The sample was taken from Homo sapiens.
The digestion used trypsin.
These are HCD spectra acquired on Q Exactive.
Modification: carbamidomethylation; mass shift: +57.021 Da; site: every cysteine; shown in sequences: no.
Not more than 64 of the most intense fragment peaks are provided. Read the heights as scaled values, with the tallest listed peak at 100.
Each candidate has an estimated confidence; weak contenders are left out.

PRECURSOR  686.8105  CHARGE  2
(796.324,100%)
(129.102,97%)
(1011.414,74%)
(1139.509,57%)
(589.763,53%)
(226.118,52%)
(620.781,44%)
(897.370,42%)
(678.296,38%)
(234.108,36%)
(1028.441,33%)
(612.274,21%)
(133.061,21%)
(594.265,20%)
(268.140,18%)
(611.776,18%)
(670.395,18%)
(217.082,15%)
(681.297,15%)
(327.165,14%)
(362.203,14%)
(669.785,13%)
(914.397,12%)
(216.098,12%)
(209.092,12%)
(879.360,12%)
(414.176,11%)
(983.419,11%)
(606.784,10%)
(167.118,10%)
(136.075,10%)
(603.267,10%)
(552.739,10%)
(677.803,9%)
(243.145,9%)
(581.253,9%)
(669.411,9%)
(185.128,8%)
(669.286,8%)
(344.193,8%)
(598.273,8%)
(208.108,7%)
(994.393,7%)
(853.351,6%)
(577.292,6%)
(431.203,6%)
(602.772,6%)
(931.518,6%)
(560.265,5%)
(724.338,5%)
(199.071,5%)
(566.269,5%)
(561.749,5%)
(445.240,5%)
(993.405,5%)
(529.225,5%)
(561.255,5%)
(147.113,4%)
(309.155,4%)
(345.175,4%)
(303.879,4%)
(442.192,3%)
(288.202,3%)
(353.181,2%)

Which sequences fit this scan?
[Gln->pyro-Glu]-QRYYSDTNKTN
Posterior probability: 99%

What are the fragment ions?
| m/z | ion |
|---|---|
| 133.061 | y1 |
| 234.108 | y2 |
| 362.203 | y3 |
| 577.292 | y5 |
| 268.140 | b2 |
| 431.203 | b3 |
| 594.265 | b4 |
| 681.297 | b5 |
| 796.324 | b6 |
| 897.370 | b7 |
| 1011.414 | b8 |
| 1139.509 | b9 |
| 620.781 | b10^2 |
| 216.098 | y2-H2O |
| 217.082 | y2-NH3 |
| 344.193 | y3-H2O |
| 345.175 | y3-NH3 |
| 560.265 | y5-NH3 |
| 414.176 | b3-NH3 |
| 879.360 | b7-H2O |
| 993.405 | b8-H2O |
| 994.393 | b8-NH3 |
| 561.255 | b9-H2O^2 |
| 561.749 | b9-NH3^2 |
| 611.776 | b10-H2O^2 |
| 612.274 | b10-NH3^2 |
| 566.269 | a4 |
| 983.419 | a8 |
| 677.803 | prec-H2O^2 |
| 678.296 | prec-NH3^2 |
| 243.145 | NK internal |
| 445.240 | TNKT internal |
| 136.075 | imm. Y |

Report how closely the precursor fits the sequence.
Theoretical m/z 686.8100; mass error +0.7 ppm.

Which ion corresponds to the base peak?
It is b6 at m/z 796.324: the first 6 residues (QRYYSD), charge 1+.